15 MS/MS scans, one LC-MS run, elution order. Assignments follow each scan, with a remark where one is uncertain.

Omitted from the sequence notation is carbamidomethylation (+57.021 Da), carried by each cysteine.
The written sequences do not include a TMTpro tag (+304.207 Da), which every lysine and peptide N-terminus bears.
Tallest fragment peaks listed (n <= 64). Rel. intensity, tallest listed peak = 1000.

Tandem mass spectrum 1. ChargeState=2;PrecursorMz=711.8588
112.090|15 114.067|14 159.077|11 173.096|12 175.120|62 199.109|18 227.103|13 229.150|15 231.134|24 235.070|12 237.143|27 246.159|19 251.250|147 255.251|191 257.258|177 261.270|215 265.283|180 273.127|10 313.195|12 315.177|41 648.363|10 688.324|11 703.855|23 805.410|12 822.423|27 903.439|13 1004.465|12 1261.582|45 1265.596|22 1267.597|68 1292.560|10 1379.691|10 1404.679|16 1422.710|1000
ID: NTQSSPEEAR
Estimated confidence: fairly confident
Explained intensity: 46%
What each peak is: 175.120 is y1+, 246.159 is y2+, 688.324 is y6+, 1004.465 is y9+, 648.363 is b3+, 822.423 is b5+, 805.410 is b5-NH3+, 1422.710 is precursor+

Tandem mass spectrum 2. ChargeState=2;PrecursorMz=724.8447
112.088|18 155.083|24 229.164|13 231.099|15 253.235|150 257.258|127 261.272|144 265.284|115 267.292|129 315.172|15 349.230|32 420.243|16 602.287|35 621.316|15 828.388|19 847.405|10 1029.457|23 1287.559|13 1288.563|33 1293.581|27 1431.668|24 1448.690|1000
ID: DSNPEGPGSER
Estimated confidence: fairly confident
Explained intensity: 57%
What each peak is: 602.287 is y6+, 828.388 is y8+, 1029.457 is y10+, 420.243 is b1+, 621.316 is b3+, 847.405 is b5+, 1448.690 is precursor+, 112.088 is imm. R-NH3

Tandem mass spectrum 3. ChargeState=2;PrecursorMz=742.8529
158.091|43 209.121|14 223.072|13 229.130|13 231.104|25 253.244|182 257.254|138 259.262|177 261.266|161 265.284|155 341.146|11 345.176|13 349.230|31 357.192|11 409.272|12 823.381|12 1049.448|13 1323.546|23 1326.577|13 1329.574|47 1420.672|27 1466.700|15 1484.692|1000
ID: MEEESQSQGR
Estimated confidence: tentative
What each peak is: 1049.448 is y9+, 823.381 is b4+, 158.091 is y1-NH3+, 1484.692 is precursor+

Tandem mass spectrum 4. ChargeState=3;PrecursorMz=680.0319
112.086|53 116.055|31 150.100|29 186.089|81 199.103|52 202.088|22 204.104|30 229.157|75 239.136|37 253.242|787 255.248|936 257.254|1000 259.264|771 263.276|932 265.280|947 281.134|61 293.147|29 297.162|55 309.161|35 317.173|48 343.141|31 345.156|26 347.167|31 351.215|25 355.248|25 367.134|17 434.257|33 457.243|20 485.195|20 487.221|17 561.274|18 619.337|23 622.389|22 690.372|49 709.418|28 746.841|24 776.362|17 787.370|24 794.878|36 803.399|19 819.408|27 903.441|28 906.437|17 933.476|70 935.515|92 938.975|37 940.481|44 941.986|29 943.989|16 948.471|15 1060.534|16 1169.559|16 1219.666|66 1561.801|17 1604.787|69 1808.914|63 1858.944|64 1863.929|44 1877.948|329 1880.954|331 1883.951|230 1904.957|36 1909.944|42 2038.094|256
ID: EAGGAEQRPESGNK
Estimated confidence: fairly confident
Explained intensity: 5%
Protein match: Mannosyltransferase (Alg9, A0A8C2MBQ4)
What each peak is: 622.389 is y3+, 709.418 is y4+, 935.515 is y6+, 1219.666 is y8+, 434.257 is b1+, 619.337 is b4+, 690.372 is b5+, 819.408 is b6+, 112.086 is imm. R-NH3

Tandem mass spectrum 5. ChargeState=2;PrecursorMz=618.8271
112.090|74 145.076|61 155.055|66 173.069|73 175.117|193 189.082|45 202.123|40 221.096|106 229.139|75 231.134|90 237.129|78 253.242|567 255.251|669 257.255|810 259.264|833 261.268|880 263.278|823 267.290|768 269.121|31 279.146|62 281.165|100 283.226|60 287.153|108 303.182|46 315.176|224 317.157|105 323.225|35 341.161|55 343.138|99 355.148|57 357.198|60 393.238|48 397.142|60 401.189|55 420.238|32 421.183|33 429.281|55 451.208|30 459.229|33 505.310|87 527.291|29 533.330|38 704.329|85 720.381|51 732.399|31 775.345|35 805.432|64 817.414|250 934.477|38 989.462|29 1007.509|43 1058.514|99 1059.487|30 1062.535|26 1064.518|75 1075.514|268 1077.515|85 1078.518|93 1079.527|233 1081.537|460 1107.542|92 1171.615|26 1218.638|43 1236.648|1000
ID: DLTGNEQR
Estimated confidence: fairly confident
Explained intensity: 16%
What each peak is: 175.117 is y1+, 303.182 is y2+, 704.329 is y6+, 817.414 is y7+, 420.238 is b1+, 533.330 is b2+, 805.432 is b5+, 934.477 is b6+, 1062.535 is b7+, 1236.648 is precursor+

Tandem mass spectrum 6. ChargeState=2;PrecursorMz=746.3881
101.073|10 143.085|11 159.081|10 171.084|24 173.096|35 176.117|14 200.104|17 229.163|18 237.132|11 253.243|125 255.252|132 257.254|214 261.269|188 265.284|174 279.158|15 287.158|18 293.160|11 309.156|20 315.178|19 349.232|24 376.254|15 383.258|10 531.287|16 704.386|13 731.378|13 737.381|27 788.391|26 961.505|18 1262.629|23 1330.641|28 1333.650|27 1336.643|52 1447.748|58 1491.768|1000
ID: AAGAEGAESATPR
Estimated confidence: fairly confident
Explained intensity: 5%
What each peak is: 531.287 is y5+, 731.378 is y7+, 788.391 is y8+, 376.254 is b1+, 704.386 is b5+, 961.505 is b8+, 737.381 is precursor-H2O++

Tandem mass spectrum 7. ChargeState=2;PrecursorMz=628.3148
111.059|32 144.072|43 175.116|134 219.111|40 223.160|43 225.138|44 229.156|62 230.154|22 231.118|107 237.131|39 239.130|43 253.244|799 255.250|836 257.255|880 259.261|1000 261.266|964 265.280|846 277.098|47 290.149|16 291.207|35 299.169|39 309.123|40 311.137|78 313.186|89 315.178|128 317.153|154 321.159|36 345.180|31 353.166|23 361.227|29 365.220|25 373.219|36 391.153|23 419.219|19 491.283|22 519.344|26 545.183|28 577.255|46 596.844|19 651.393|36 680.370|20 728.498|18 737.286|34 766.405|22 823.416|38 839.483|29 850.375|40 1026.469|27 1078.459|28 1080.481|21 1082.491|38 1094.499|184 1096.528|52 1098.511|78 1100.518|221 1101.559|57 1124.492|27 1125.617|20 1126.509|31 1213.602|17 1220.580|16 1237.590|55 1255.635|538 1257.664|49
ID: TLCSAEDR
Estimated confidence: fairly confident
Explained intensity: 4%
What each peak is: 175.116 is y1+, 577.255 is y5+, 737.286 is y6+, 850.375 is y7+, 519.344 is b2+, 766.405 is b4+

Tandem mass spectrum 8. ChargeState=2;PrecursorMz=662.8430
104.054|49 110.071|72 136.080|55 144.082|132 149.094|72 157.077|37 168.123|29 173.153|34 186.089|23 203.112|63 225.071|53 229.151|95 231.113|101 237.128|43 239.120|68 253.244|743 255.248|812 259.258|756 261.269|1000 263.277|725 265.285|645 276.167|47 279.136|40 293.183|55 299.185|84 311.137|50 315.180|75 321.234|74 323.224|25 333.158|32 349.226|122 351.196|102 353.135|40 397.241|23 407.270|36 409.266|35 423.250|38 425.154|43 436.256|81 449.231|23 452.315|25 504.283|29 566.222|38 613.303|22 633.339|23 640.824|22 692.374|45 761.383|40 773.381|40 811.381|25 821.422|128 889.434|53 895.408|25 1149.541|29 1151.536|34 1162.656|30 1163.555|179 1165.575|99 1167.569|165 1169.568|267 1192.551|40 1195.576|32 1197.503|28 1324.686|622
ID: MQQEVETR
Estimated confidence: fairly confident
Explained intensity: 13%
Protein match: Kinesin family member 16B (Kif16b, A0A8C2QNM2)
What each peak is: 276.167 is y2+, 504.283 is y4+, 761.383 is y6+, 889.434 is y7+, 436.256 is b1+, 692.374 is b3+, 821.422 is b4+, 1324.686 is precursor+, 104.054 is imm. M

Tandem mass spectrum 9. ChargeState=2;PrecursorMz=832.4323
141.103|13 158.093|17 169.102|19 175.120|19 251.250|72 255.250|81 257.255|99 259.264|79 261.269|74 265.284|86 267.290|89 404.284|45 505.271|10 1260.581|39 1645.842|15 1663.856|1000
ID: VPAQESQDVSGSR
Estimated confidence: fairly confident
Explained intensity: 64%
What each peak is: 175.120 is y1+, 505.271 is y5+, 1260.581 is y12+, 404.284 is b1+, 158.093 is y1-NH3+, 1663.856 is precursor+

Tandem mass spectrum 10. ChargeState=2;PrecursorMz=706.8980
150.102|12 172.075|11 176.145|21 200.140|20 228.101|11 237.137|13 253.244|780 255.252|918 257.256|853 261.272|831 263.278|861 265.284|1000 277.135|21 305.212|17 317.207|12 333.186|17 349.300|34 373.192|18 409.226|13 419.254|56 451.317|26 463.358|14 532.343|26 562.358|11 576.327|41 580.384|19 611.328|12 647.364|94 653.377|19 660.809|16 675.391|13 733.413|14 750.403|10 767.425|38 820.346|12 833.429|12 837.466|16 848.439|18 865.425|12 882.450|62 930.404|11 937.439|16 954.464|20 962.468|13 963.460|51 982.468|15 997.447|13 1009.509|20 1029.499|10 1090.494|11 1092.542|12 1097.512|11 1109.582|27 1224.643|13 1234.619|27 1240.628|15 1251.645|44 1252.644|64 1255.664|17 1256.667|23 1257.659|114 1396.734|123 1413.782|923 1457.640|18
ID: VGDQEEK
Estimated confidence: fairly confident
Explained intensity: 2%
What each peak is: 451.317 is y1+, 837.466 is y4+, 1009.509 is y6+, 576.327 is b3+, 833.429 is b5+, 962.468 is b6+, 305.212 is tag ion
Another precursor seems to contribute: NIDNSDK, charge 2, m/z 707.40; its peaks: 647.364 is b3+, 653.377 is y3+, 848.439 is b5+, 882.450 is y5+, 963.460 is b6+

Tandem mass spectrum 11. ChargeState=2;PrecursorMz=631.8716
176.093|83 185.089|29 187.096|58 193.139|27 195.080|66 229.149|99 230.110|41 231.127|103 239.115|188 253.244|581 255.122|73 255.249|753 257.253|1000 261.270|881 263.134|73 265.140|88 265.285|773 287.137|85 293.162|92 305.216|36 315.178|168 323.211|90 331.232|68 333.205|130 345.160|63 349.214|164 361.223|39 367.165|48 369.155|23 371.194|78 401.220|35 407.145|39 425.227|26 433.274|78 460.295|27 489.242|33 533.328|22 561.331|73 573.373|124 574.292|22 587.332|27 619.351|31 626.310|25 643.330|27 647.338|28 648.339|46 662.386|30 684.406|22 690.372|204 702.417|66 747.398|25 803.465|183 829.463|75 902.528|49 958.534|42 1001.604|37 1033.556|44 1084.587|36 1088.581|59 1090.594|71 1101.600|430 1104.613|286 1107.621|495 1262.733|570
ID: QQEIVVSR
Estimated confidence: fairly confident
Explained intensity: 11%
Protein match: Splicing factor 3B subunit 3 (Sf3b3, G3HAF4)
What each peak is: 361.223 is y3+, 460.295 is y4+, 573.373 is y5+, 702.417 is y6+, 433.274 is b1+, 561.331 is b2+, 690.372 is b3+, 803.465 is b4+, 902.528 is b5+, 1001.604 is b6+, 684.406 is y6-H2O+, 533.328 is a2+, 662.386 is a3+, 305.216 is tag ion

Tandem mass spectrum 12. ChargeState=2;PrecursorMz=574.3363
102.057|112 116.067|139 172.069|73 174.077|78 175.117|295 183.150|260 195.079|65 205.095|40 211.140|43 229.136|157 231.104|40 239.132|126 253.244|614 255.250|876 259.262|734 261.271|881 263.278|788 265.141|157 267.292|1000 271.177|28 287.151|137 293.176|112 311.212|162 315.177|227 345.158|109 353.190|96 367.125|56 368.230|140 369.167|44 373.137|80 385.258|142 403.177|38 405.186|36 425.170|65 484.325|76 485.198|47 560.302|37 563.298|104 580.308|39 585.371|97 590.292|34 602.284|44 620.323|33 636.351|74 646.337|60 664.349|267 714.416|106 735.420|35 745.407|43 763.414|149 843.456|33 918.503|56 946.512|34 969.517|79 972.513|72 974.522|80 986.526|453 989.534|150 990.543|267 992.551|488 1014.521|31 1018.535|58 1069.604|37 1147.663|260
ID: EETVPLR
Estimated confidence: fairly confident
Explained intensity: 17%
What each peak is: 175.117 is y1+, 385.258 is y3+, 484.325 is y4+, 585.371 is y5+, 714.416 is y6+, 563.298 is b2+, 664.349 is b3+, 763.414 is b4+, 271.177 is y2-NH3+, 368.230 is y3-NH3+, 646.337 is b3-H2O+, 745.407 is b4-H2O+, 636.351 is a3+, 735.420 is a4+, 1147.663 is precursor+

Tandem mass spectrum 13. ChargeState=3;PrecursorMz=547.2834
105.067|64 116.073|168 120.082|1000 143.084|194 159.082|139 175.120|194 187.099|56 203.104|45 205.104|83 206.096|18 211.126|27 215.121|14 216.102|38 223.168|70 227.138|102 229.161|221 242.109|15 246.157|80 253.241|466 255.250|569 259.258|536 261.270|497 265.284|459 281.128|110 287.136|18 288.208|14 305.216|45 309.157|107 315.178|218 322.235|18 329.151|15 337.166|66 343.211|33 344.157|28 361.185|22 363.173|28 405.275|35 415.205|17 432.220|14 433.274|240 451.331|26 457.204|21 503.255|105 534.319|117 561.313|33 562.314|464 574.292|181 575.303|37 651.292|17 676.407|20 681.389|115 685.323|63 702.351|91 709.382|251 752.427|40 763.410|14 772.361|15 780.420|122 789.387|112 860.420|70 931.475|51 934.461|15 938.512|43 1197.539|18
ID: QEFAASQAAADAR
Estimated confidence: confident
Explained intensity: 43%
What each peak is: 175.120 is y1+, 246.157 is y2+, 361.185 is y3+, 432.220 is y4+, 503.255 is y5+, 574.292 is y6+, 702.351 is y7+, 789.387 is y8+, 860.420 is y9+, 931.475 is y10+, 433.274 is b1+, 562.314 is b2+, 709.382 is b3+, 780.420 is b4+, 344.157 is y3-NH3+, 685.323 is y7-NH3+, 772.361 is y8-NH3+, 405.275 is a1+, 534.319 is a2+, 681.389 is a3+, 752.427 is a4+, 287.136 is int. ASQ, 120.082 is imm. F, 305.216 is tag ion

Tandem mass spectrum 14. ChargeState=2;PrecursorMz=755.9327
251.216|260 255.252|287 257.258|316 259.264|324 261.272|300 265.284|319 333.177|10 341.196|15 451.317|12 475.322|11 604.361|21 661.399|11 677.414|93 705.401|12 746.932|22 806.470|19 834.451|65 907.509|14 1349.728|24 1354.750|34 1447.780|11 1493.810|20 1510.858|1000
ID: GLETEPEK
Estimated confidence: fairly confident
Explained intensity: 40%
What each peak is: 451.317 is y1+, 677.414 is y3+, 806.470 is y4+, 907.509 is y5+, 475.322 is b2+, 604.361 is b3+, 705.401 is b4+, 834.451 is b5+, 746.932 is precursor-H2O++, 1510.858 is precursor+

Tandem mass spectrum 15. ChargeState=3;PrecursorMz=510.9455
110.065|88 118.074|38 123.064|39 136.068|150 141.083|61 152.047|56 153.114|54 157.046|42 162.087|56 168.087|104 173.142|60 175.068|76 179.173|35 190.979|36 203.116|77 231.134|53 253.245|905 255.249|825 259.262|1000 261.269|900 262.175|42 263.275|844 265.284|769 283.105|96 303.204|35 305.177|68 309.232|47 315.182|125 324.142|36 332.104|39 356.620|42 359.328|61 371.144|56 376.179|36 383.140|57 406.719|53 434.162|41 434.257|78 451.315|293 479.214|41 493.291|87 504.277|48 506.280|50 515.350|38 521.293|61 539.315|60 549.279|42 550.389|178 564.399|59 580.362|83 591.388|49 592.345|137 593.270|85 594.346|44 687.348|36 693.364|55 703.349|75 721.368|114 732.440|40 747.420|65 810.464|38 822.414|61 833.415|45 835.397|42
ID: ESAEEMVK
Estimated confidence: fairly confident
Explained intensity: 10%
What each peak is: 451.315 is y1+, 550.389 is y2+, 810.464 is y4+, 434.257 is b1+, 521.293 is b2+, 721.368 is b4+, 703.349 is b4-H2O+, 493.291 is a2+

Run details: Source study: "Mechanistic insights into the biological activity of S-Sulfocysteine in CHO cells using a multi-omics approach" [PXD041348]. Species of origin: Cricetulus griseus. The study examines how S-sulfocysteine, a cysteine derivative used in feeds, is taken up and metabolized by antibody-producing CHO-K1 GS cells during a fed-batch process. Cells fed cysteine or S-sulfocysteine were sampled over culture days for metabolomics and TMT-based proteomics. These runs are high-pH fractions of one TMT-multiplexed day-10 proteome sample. The sample: run type: fraction series; strain: CHO-K1 GS; material: cells; extract: tryptic peptides, high pH reversed-phase fraction; fraction: fraction 1. Protease used: trypsin. Spectrometer: timsTOF Pro.